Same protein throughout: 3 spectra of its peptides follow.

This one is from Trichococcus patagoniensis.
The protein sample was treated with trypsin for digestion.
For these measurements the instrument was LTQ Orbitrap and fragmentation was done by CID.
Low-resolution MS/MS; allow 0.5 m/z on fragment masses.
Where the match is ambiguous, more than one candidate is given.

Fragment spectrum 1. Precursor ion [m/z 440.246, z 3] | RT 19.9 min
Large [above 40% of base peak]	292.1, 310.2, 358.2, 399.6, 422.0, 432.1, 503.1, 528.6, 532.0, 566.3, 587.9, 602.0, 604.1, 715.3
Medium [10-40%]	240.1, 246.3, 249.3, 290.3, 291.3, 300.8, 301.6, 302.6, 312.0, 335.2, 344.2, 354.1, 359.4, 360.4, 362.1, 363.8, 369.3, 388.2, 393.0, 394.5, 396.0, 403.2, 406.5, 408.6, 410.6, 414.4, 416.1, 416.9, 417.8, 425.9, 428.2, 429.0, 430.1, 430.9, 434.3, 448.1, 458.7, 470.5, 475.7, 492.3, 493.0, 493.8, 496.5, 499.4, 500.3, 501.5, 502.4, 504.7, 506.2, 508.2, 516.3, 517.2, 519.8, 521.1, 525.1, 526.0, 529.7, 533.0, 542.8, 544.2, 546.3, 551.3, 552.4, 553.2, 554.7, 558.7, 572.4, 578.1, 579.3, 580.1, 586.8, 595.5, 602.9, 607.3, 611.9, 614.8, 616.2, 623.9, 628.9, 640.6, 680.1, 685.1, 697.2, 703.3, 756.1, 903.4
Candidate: SGSKIEITADVAK (prob. 99%)
Peaks accounted for: y4 432.1, y5 503.1, y6 604.1, y6^2 302.6, y10^2 544.2, y11^2 587.9, y12^2 616.2, b7 715.3, b7^2 358.2, b8^2 408.6, b11^2 551.3, b12^2 586.8, precursor-H2O^3 434.3

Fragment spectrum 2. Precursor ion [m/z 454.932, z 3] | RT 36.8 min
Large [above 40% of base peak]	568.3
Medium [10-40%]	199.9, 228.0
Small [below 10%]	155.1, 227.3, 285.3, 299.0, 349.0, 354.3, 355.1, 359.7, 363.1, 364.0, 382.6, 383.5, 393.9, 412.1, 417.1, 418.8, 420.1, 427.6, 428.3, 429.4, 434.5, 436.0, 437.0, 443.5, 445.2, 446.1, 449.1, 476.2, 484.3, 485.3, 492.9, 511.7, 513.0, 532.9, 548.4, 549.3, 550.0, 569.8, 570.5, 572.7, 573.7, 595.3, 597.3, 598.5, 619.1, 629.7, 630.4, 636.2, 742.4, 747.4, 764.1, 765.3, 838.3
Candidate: NIALLFEKASTR (prob. 99%)
Peaks accounted for: y7^2 420.1, y8^2 476.2, y9^2 532.9, y10^2 568.3, b2 228.0, b3 299.0, a2 199.9

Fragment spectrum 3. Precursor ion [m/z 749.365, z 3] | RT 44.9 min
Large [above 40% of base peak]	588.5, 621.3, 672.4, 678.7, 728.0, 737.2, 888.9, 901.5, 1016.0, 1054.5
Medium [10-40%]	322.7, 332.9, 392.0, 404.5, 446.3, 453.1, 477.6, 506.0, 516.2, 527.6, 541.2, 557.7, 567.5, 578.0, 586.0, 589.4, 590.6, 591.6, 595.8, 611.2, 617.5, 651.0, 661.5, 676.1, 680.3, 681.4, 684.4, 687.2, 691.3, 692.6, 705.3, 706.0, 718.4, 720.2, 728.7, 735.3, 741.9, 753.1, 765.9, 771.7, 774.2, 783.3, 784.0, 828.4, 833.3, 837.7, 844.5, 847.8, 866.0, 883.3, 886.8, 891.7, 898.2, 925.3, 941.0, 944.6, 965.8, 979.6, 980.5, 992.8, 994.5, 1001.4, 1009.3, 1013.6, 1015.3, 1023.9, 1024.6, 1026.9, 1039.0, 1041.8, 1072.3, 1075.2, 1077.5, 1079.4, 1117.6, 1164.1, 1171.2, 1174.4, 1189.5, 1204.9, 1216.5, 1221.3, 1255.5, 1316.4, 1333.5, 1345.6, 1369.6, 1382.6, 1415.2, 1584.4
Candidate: ESVEDTAKVLGSM[Oxidation]FDGIEFR (prob. 99%)
Peaks accounted for: y5 621.3, y7 883.3, y9 1117.6, y10 1174.4, y16^2 901.5, y17^2 965.8, y18^2 1016.0, b6 661.5, b12 1216.5, b17^2 898.2, y6-H2O 718.4

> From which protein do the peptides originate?
Ornithine carbamoyltransferase (C8U37_11383, A0A2T5IIQ2).

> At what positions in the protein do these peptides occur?
NIALLFEKASTR (59-70), ESVEDTAKVLGSMFDGIEFR (100-119), SGSKIEITADVAK (219-231).

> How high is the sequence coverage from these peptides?
Residue count: 45 covered of 348 total (13%).